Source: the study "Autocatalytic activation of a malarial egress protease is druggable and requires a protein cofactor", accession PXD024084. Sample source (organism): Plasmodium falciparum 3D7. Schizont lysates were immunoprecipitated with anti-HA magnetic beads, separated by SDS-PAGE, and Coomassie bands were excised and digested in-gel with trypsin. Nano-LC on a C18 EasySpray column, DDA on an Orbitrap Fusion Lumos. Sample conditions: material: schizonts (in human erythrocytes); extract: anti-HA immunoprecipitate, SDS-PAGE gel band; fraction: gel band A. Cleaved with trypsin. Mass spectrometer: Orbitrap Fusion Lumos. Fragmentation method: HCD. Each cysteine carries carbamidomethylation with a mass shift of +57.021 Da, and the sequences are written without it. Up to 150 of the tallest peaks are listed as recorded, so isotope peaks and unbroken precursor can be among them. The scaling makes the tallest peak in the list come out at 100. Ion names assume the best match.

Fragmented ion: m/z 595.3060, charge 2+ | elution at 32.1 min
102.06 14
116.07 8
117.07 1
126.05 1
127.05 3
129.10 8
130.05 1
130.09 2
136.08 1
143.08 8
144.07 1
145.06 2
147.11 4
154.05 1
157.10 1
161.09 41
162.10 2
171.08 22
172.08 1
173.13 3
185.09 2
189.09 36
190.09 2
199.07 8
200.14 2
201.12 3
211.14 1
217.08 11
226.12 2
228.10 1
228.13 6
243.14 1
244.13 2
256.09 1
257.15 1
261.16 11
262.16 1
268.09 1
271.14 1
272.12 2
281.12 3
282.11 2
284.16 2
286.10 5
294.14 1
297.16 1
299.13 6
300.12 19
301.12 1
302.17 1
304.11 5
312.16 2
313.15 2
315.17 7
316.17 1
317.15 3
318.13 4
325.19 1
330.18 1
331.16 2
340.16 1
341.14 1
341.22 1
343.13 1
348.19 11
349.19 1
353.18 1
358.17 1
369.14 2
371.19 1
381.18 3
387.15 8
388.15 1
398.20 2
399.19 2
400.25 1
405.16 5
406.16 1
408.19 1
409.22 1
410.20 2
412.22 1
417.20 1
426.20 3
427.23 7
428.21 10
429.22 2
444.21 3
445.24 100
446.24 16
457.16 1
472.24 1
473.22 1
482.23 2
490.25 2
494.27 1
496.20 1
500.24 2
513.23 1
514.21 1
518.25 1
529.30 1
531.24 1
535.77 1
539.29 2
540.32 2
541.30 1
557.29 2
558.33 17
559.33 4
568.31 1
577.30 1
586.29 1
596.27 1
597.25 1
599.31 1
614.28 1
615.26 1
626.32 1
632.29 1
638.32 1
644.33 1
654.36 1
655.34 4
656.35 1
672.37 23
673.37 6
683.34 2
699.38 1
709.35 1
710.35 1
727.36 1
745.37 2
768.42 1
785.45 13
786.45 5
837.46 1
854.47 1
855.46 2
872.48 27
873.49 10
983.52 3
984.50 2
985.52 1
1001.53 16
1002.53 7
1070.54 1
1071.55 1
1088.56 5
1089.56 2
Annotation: 147.11 y1 +K, 261.16 y2 +N, 348.19 y3 +S, 445.24 y4 +P, 558.33 y5 +L, 672.37 y6 +N, 785.45 y7 +L, 872.48 y8 +S, 1001.53 y9 +E, 1088.56 y10 +S, 189.09 b2 +TS, 318.13 b3 +E, 405.16 b4 +S, 518.25 b5 +L, 632.29 b6 +N, 745.37 b7 +L, 129.10 y1-18, 130.09 y1-17, 243.14 y2-18, 244.13 y2-17, 330.18 y3-18, 331.16 y3-17, 427.23 y4-18, 428.21 y4-17, 541.30 y5-17, 654.36 y6-18, 655.34 y6-17, 768.42 y7-17, 854.47 y8-18, 855.46 y8-17, 983.52 y9-18, 984.50 y9-17, 1070.54 y10-18, 171.08 b2-18, 300.12 b3-18, 387.15 b4-18, 500.24 b5-18, 614.28 b6-18, 615.26 b6-17, 727.36 b7-18, 161.09 a2, 490.25 a5, 157.10 internal PS-28, 173.13 internal SL-28, 185.09 internal PS, 199.07 internal SE-18, 200.14 internal LN-28, 201.12 internal SL, 211.14 internal LP, 217.08 internal SE, 228.13 internal LN, 281.12 internal PSN-18, 286.10 internal SES-18, 297.16 internal SLN-18, 299.13 internal PSN, 304.11 internal SES, 315.17 internal SLN, 325.19 internal NLP, 341.22 internal LNL, 412.22 internal NLPS, 444.21 internal ESLN, 102.06 immonium E, 162.10 a2 M+1, 172.08 b2-18 M+1, 190.09 b2 M+1, 262.16 y2 M+1, 301.12 b3-18 M+1, 316.17 internal SLN M+1, 349.19 y3 M+1, 388.15 b4-18 M+1, 406.16 b4 M+1, 429.22 y4-17 M+1, 446.24 y4 M+1, 559.33 y5 M+1, 656.35 y6-17 M+1, 673.37 y6 M+1, 786.45 y7 M+1, 873.49 y8 M+1, 1002.53 y9 M+1, 1071.55 y10-18 M+1, 1089.56 y10 M+1
Possible peptides: {"TSESLNLPSNK": "firm"}
Mods: none
Elemental formula: C49H84N14O20
Theoretical neutral mass: 1188.5986 Da
Explained intensity: 85%
Protein: Serine-repeat antigen protein 6 (SERA6, Q9TY96)
Residues: 56-66
Protein's organism: Plasmodium falciparum
Observed mass: 1188.597 Da
Residues whose order the peaks leave open: none